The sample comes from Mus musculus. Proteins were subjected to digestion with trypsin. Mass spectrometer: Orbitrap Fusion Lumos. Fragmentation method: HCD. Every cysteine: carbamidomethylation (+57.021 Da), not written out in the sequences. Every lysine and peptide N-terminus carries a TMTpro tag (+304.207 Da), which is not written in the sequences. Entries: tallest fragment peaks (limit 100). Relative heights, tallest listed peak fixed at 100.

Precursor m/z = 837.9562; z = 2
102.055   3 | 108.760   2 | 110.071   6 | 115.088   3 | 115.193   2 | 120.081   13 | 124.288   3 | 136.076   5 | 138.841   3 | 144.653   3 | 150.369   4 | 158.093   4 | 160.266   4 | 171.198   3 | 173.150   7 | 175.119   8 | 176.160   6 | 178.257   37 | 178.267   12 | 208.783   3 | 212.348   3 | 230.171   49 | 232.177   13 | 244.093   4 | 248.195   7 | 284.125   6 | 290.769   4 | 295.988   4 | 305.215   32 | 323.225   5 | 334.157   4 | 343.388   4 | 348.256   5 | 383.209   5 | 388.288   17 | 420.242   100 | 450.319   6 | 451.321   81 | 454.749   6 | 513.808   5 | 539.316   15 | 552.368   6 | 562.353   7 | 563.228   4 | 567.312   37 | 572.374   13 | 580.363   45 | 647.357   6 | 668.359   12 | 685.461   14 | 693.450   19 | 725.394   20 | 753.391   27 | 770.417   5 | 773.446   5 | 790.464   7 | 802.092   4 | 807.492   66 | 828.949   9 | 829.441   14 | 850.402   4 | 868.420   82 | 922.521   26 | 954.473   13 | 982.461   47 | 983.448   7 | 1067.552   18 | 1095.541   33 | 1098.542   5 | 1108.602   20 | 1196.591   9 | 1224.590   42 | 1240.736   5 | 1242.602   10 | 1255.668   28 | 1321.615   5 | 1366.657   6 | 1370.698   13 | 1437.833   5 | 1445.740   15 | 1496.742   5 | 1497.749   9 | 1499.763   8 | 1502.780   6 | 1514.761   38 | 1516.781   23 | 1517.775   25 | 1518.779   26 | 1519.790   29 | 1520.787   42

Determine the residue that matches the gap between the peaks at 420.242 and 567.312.
A difference of 147.070 is observed; it matches phenylalanine (F), residue mass 147.068.

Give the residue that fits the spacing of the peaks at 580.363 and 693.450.
The gap equals 113.087 and corresponds to leucine or isoleucine (L/I), which has a residue mass of 113.084.

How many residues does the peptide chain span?
The peptide is 8 residues long.

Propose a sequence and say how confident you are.
DFWDNLEK
ID confidence: confident

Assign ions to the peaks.
Imm-E = 102.055, Imm-F = 120.081, cleaved tag = 305.215, int(FW) = 334.157, b1 = 420.242, y1 = 451.321, a2 = 539.316, y2-H2O = 562.353, int(FWDN) = 563.228, b2 = 567.312, y2 = 580.363, y3 = 693.450, a3 = 725.394, b3 = 753.391, y4-NH3 = 790.464, y4 = 807.492, prec-H2O^2 = 828.949, prec-NH3^2 = 829.441, b4-H2O = 850.402, b4 = 868.420, y5 = 922.521, a5 = 954.473, b5 = 982.461, a6 = 1067.552, b6 = 1095.541, y6 = 1108.602, a7 = 1196.591, b7 = 1224.590, y7 = 1255.668

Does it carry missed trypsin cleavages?
Zero missed sites.

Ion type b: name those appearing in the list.
b1, b2, b3, b4, b5, b6 and b7.

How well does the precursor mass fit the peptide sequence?
The m/z calculates to 837.9528, so the error is +4.1 ppm.